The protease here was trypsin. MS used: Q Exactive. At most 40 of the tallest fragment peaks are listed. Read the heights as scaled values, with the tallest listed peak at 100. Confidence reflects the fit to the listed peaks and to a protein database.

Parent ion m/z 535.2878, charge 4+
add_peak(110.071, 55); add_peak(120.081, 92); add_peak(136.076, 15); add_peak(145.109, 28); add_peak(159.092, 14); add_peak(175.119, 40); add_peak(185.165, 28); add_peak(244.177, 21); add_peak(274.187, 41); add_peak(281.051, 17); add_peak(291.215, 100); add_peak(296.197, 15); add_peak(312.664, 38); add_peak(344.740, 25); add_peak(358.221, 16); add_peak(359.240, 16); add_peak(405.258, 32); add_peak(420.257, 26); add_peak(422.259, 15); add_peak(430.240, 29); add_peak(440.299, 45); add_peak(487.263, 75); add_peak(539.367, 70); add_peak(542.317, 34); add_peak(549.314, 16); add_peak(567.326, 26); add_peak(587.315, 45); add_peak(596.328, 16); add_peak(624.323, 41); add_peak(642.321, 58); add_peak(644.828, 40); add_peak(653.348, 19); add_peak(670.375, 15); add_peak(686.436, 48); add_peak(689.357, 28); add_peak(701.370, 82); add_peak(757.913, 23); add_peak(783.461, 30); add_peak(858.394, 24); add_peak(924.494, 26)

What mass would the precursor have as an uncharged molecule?
It comes to 2137.122 Da, via (m/z − 1.00728) × 4.

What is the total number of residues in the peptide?
Residues: 17.

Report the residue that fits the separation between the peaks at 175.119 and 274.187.
Gap 99.068: valine (V), residue mass 99.068.

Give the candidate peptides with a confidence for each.
[+144.1021]-NVEHIIDSLRDEGIEVR
Chance of being right: 0.99

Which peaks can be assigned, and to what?
175.12: y1, 274.19: y2, 587.32: y10 2+, 644.83: y11 2+, 701.37: y12 2+, 757.91: y13 2+, 358.22: b2, 487.26: b3, 624.32: b4, 312.66: b4 2+, 596.33: a4, 110.07: immonium H, 145.11: whole tag

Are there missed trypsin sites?
Missed cleavage count: 1; located after R10.